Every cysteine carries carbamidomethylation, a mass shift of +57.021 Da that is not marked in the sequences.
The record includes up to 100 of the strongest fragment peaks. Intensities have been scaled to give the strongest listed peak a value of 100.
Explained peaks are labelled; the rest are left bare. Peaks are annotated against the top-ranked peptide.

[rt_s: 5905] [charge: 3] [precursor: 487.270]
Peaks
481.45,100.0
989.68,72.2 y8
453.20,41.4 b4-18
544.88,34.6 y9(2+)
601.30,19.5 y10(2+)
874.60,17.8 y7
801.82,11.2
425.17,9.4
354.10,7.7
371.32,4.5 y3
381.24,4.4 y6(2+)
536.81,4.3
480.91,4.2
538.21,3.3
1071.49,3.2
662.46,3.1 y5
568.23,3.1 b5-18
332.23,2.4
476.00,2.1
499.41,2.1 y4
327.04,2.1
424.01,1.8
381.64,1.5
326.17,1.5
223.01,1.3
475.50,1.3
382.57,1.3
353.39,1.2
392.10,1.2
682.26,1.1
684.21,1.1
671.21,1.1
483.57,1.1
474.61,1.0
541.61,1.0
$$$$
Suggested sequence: EELVDIVYKPVR
Confidence: confident, 99%
Elemental formula: C67H110N16O20
Calculated monoisotopic mass: 1458.8082 Da
Cleavages seen: 8 of 11
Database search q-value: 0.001
Observed mass: 1458.788 Da

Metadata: In terms of species, the sample is from Desulfonema magnum str. Montpellier. The sample: material: cells; medium: propionate; extract: whole-cell lysate, in-solution tryptic digest (shotgun). Enzyme: trypsin. The experiment used Bruker Daltonics amaZon series as its mass spectrometer. Low-resolution MS/MS; allow 0.5 m/z on fragment masses.